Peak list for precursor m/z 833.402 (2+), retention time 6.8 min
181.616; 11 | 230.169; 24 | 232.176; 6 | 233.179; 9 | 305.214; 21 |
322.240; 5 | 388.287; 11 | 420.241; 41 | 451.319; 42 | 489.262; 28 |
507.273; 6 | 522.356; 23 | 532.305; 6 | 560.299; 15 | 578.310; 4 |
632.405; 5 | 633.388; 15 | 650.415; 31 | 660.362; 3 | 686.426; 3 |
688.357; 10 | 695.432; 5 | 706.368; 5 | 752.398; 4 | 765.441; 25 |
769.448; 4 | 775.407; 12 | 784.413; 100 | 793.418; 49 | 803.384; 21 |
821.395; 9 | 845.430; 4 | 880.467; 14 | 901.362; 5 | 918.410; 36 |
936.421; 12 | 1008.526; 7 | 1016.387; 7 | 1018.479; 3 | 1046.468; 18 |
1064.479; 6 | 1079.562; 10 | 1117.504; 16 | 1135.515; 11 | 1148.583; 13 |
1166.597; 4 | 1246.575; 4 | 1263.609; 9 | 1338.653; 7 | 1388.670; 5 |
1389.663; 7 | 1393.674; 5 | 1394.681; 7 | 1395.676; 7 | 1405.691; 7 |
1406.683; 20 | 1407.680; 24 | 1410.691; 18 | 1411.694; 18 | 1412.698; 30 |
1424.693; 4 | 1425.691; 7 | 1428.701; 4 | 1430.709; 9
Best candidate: [TMTpro]-DS[Phospho]AQDDQAK[TMTpro]
Probability: 99%
Modified residues: a TMTpro tag on the N-terminus, phosphorylation on S2 and a TMTpro tag on K9 | Theoretical neutral mass: 1664.7904 Da | Explained intensity: 55% | Bond coverage: 8 of 8 | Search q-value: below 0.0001 | Protein: Protein flightless-1 homolog (FLII, Q13045) | Taxon: Homo sapiens | Neutral mass: 1664.789 Da | Stretches of unproven order: none
Ions assigned:
305.214 intact tag
420.241 b1
451.319 y1
489.262 b2-H3PO4
522.356 y2
560.299 b3-H3PO4
632.405 y3-H2O
633.388 y3-NH3
650.415 y3
688.357 b4-H3PO4
765.441 y4
784.413 p-H3PO4++
803.384 b5-H3PO4
880.467 y5
901.362 b5
918.410 b6-H3PO4
1008.526 y6
1016.387 b6
1046.468 b7-H3PO4
1079.562 y7
1117.504 b8-H3PO4
1148.583 y8-H3PO4

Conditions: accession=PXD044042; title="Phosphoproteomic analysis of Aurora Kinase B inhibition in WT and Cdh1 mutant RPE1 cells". Material from Homo sapiens was analysed. The sample: strain: RPE1; material: cells; tmt mix: wild type and Cdh1 mutant, barasertib and untreated. Cleavage enzyme: trypsin. The instrument was Orbitrap Eclipse, and the fragmentation method was HCD.